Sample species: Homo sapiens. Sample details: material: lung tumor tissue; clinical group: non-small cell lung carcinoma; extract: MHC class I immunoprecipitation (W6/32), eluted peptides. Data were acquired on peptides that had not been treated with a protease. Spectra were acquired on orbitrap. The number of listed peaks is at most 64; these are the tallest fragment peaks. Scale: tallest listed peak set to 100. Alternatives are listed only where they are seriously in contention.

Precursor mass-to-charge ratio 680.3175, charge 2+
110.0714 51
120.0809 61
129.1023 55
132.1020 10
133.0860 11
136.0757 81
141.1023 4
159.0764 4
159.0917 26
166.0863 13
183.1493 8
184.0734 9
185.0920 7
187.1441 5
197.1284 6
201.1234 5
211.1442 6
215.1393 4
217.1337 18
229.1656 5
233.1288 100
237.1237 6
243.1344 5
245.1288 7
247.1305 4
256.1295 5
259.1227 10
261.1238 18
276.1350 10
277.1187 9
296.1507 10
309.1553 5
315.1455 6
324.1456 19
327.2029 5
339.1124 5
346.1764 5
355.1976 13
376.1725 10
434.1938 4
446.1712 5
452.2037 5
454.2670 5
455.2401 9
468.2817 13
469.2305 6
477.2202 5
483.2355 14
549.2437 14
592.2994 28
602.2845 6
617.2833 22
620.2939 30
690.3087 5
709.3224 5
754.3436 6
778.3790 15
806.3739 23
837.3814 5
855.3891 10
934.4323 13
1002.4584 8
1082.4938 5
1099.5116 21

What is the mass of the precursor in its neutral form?
The calculation (m/z − 1.00728) × 2 returns 1358.620 Da.

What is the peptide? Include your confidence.
1. PYPFTHHWQF (confidence 0.99)

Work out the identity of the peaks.
233.1288 -> a2, 136.0757 -> immonium Y, 120.0809 -> immonium F, 110.0714 -> immonium H, 620.2939 -> internal PFTHH, 159.0917 -> immonium W, 806.3739 -> internal PFTHHW, 617.2833 -> y4, 1099.5116 -> y8, 324.1456 -> internal HW, 217.1337 -> internal PF-CO, 261.1238 -> b2, 483.2355 -> internal PFTH, 166.0863 -> y1, 855.3891 -> y6, 276.1350 -> y2-H2O, 296.1507 -> internal HW-CO, 376.1725 -> internal THH, 277.1187 -> y2-NH3, 1002.4584 -> y7, 245.1288 -> internal PF, 315.1455 -> internal WQ, 754.3436 -> y5, 452.2037 -> internal HWQ, 837.3814 -> y6-H2O, 1082.4938 -> y8-NH3, 346.1764 -> internal PFT

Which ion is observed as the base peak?
Identity of m/z 233.1288: a2 - the first 2 residues (PY), charge 1+, minus CO.